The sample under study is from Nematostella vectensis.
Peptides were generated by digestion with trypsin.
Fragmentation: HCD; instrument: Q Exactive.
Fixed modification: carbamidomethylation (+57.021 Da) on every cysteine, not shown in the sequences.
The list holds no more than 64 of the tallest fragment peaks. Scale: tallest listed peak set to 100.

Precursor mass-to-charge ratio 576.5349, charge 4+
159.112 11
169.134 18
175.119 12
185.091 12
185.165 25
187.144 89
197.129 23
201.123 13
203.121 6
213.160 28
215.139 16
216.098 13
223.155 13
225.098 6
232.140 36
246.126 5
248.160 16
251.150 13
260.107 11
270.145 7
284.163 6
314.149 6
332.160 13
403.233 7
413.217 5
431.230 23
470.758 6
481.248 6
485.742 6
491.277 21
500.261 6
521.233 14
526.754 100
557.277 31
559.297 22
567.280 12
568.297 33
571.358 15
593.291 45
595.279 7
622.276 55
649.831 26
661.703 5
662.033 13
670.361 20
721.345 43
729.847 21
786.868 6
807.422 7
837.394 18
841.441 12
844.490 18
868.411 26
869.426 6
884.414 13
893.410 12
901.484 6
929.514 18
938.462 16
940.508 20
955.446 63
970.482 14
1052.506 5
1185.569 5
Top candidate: TLTSVQTNCISQYHIGHTSR
Estimated probability: 99%
Other contenders: none found
Modified residues: only the fixed ones
Monoisotopic mass: 2302.1124 Da
Error: -0.8 ppm
Matched intensity: 32%
Cleavages seen: 12 of 19
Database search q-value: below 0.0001
Protein: Protoporphyrinogen oxidase (NEMVEDRAFT_v1g207217, A7S5R2)
Taxon: Nematostella vectensis
Observed mass: 2302.110 Da
Order not fixed by the main ion series: T1-L2, T3-Q6, S11-Q12, H17-S19
Identified fragments:
y1	175.119
y4	500.261
y5	557.277
y6	670.361
y7	807.422
y8	970.482
y8++	485.742
y10	1185.569
y10++	593.291
y11++	649.831
y12++	729.847
y13++	786.868
y14++	837.394
b2	215.139
y12-NH3++	721.345
b2-H2O	197.129
a2	187.144